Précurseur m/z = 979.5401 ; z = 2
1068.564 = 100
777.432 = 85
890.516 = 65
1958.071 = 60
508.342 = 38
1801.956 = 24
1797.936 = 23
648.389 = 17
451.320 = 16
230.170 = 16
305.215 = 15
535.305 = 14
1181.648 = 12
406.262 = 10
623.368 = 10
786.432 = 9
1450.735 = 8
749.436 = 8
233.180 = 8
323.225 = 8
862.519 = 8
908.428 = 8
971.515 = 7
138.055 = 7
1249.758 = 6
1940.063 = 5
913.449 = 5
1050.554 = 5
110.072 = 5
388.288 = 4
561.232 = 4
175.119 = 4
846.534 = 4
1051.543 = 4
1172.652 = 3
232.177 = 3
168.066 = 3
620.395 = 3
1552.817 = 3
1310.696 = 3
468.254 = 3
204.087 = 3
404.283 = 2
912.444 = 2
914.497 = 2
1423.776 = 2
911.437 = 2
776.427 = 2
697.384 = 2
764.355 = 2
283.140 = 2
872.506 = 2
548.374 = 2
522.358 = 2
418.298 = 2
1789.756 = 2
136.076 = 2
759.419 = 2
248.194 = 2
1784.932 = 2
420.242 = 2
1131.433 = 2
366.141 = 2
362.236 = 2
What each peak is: 451.32: y1 +K(+304.21), 508.34: y2 +G, 623.37: y3 +D, 786.43: y4 +Y, 914.50: y5 +Q, 971.52: y6 +G, 1068.56: y7 +P, 1181.65: y8 +I, 1310.70: y9 +E, 1423.78: y10 +L, 1552.82: y11 +E, 406.26: b1 +(+304.21)-T, 535.31: b2 +E, 648.39: b3 +L, 777.43: b4 +E, 890.52: b5 +I, 1172.65: b8 +PGQ, 1450.74: b10 +YD, 1050.55: y7-H2O, 1051.54: y7-NH3, 759.42: b4-H2O, 872.51: b5-H2O, 620.40: a3, 749.44: a4, 862.52: a5, 1958.07: precursor, 283.14: PGQ internal, 561.23: PGQYD internal, 136.08: immonium Y, 305.22: cleaved tag
Rank 1: (+304.21)-TELEIPGQYDGK(+304.21) (confidence 0.99)
Modifications: a TMTpro tag on the N-terminus and a TMTpro tag on K12 | Formula: C75[13C]14H142N16[15N]4O28 | Cleavages seen: 11 of 11 | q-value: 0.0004 | Protein: DNA-dependent protein kinase catalytic subunit (LOC103059879, A0A9F2KTM5) | Residues: 938-949 | Organism: Python bivittatus

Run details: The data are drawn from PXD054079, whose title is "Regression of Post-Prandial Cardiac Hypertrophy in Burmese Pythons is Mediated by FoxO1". Sample source (organism): Python bivittatus. Protease used: trypsin. Mass spectrometer: Q Exactive HF-X. Fragment m/z values are singly charged equivalents where a charge could be assigned, and as recorded otherwise.